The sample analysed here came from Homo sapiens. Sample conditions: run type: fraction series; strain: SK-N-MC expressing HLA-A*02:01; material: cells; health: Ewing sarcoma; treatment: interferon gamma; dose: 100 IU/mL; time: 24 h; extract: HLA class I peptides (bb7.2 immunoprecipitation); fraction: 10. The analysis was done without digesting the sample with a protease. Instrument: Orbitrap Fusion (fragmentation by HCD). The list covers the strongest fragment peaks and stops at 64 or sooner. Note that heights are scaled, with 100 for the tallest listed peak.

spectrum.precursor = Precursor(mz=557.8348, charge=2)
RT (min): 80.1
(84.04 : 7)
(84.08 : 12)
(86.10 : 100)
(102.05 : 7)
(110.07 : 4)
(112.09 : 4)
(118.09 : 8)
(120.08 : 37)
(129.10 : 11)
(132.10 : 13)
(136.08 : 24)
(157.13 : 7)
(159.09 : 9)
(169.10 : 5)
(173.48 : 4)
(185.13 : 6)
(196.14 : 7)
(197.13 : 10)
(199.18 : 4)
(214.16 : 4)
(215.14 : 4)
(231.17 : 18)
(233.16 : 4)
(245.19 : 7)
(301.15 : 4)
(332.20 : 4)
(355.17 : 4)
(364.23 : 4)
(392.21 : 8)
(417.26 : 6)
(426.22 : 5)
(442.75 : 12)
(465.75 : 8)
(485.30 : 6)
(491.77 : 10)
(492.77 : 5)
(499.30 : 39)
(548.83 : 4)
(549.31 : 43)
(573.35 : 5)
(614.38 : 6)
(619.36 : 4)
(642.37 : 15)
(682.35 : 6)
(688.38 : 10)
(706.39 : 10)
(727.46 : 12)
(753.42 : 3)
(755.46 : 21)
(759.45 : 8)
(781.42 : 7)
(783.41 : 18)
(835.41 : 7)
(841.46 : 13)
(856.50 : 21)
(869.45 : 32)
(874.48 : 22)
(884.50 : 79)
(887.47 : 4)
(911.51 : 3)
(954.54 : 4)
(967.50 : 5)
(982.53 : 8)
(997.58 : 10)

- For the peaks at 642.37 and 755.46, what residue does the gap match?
  Taking the difference yields 113.09, in agreement with leucine or isoleucine (L/I), residue mass 113.08.

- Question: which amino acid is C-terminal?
  V, that is, valine.

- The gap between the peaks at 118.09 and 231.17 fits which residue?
  The residue matching the gap of 113.08 is leucine or isoleucine (L/I), residue mass 113.08.

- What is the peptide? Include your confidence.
  FLRGPALELV
Chance of being right: 98%

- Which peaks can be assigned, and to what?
  84.04	Imm-E-18
86.10	Imm-L/I
102.05	Imm-E
112.09	Imm-R-17
118.09	y(1)
120.08	Imm-F
157.13	int. AL-28
169.10	int. PA
185.13	int. AL
231.17	y(2)
233.16	a(2)
417.26	b(3)
442.75	b(8)^2
499.30	b(9)^2
548.83	precursor-18^2
614.38	a(6)
642.37	b(6)
727.46	a(7)
755.46	b(7)
856.50	a(8)
884.50	b(8)
997.58	b(9)
Looks chimeric with: RLYSVSYLL, charge 2, m/z 557.32; its peaks: y(1) 132.10, y(2) 245.19, b(5) 619.36, b(6) 706.39, b(7) 869.45, b(8) 982.53